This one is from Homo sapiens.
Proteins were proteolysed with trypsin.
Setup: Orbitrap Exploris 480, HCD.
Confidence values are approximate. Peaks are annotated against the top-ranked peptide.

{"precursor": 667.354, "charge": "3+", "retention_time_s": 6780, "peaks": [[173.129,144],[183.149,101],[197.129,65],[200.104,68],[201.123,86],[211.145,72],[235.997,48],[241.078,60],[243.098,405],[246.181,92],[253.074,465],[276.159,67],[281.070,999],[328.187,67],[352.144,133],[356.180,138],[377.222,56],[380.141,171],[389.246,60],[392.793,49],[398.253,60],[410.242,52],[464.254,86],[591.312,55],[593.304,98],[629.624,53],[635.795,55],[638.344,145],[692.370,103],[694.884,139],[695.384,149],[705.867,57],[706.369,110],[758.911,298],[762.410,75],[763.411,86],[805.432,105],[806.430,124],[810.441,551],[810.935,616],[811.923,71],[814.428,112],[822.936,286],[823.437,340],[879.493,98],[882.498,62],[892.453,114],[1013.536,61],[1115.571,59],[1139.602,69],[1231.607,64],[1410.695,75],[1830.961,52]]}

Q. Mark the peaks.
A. y2 +VK 246.181, y3 +M 377.222, y4 +S 464.254, y5 +E 593.304, y6 +V 692.370, y7 +A 763.411, y8 +E 892.453, y11++ +RVQ 638.344, y12++ +L 694.884, y13++ +Q 758.911, y14++ +Q 822.936, y15++ +L 879.493, b2 +(+42.01)-AE 243.098, b3 +L 356.180, y14-NH3++ 814.428, b12-H2O++ 695.384, a3 328.187, internal QLR 398.253, y14++ isotope 823.437

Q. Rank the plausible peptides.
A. {"(+42.01)-AELQQLRVQEAVESMVK": 0.99}

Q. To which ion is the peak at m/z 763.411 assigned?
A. Assignment for m/z 763.411: y7, i.e. the last 7 residues (AVESMVK), charge 1+.

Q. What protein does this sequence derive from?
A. Protein FAM136A (FAM136A, Q96C01), residues 2 to 18.

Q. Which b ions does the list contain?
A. b2 and b3.

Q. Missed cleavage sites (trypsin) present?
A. The enzyme failed to cut after R7, giving a count of 1.